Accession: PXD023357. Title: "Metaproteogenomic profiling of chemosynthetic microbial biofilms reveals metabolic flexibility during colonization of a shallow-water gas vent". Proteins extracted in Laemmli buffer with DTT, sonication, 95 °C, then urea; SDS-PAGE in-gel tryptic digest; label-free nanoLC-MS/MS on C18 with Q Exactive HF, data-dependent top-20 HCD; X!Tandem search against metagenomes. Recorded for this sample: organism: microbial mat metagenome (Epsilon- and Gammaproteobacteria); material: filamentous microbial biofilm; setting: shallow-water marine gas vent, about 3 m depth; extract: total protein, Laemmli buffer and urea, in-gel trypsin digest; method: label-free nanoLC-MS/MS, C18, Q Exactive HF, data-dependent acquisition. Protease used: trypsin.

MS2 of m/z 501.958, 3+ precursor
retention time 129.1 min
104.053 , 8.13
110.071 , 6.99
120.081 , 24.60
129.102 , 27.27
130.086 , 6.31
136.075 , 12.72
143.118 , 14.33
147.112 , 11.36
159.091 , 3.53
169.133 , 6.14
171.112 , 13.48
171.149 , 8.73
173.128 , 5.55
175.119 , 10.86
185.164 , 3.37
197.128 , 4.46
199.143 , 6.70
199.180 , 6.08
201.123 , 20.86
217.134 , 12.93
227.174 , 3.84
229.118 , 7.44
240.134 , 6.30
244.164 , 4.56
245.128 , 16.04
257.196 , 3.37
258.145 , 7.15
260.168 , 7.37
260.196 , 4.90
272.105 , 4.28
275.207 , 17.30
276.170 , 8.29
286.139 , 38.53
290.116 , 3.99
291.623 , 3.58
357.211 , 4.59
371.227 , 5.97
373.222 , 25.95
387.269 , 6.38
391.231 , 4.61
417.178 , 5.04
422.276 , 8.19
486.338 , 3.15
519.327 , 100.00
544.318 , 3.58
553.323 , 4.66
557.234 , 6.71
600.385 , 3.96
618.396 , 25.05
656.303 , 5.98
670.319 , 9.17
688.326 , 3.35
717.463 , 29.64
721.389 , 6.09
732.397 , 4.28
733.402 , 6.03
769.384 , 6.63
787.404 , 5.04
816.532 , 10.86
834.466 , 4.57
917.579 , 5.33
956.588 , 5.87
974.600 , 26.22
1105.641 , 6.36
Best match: IGDLMGTVVVPFKK, 99%
Modified residues: none; Chemical formula: C70H118N16O18S; Share of listed intensity explained: 82%; Bonds covered: 12 of 13; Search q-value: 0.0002; Measured neutral mass: 1502.852 Da
Identified fragments: imm. M at 104.053 | imm. F at 120.081 | y1-H2O at 129.102 | y1-NH3 at 130.086 | a2 at 143.118 | y1 at 147.112 | int VP-CO at 169.133 | b2 at 171.112 | int VV-CO at 171.149 | int TV-CO at 173.128 | int VP at 197.128 | int VV at 199.143 | int TV at 201.123 | int PF-CO at 217.134 | int DL at 229.118 | int PF at 245.128 | y2-H2O at 257.196 | a3 at 258.145 | y4^2+ at 260.168 | int MGT-H2O at 272.105 | y2 at 275.207 | int FK at 276.170 | b3 at 286.139 | int MGT at 290.116 | int GTVV at 357.211 | int PFK at 373.222 | int GDLM at 417.178 | y3 at 422.276 | y4 at 519.327 | y10-H2O^2+ at 544.318 | y10^2+ at 553.323 | y5 at 618.396 | b7-H2O at 670.319 | b7 at 688.326 | y6 at 717.463 | b8-H2O at 769.384 | b8 at 787.404 | y7 at 816.532 | y8 at 917.579 | y9-H2O at 956.588 | y9 at 974.600 | y10 at 1105.641